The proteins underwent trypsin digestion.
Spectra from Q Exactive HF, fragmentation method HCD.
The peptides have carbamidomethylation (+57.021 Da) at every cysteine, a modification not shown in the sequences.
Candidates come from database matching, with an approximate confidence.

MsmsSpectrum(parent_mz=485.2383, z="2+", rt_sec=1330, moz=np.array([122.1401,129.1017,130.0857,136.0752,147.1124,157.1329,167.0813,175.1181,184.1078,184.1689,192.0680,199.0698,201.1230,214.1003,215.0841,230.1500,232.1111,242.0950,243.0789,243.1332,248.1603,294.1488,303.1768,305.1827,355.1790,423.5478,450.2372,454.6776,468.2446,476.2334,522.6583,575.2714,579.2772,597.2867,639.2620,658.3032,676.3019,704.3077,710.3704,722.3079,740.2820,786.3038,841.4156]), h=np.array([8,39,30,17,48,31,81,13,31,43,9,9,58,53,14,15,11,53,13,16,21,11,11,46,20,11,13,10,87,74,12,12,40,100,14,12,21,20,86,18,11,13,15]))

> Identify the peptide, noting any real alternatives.
QMIEYGTK
Chance of being right: 99%

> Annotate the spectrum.
147.11 y1; 248.16 y2; 305.18 y3; 468.24 y4; 597.29 y5; 710.37 y6; 841.42 y7; 129.10 y1-H2O; 130.09 y1-NH3; 230.15 y2-H2O; 450.24 y4-H2O; 579.28 y5-H2O; 242.10 b2-H2O; 243.08 b2-NH3; 355.18 b3-H2O; 704.31 b6-H2O; 232.11 a2; 476.23 prec-H2O++; 243.13 int. IE; 136.08 imm Y

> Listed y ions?
y1, y2, y3, y4, y5, y6 and y7.

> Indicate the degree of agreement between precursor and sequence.
theoretical_mz=485.2391; error=-1.7 ppm.

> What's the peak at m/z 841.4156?
The ion y7 gives the peak at m/z 841.4156; it corresponds to the last 7 residues (MIEYGTK), charge 1+.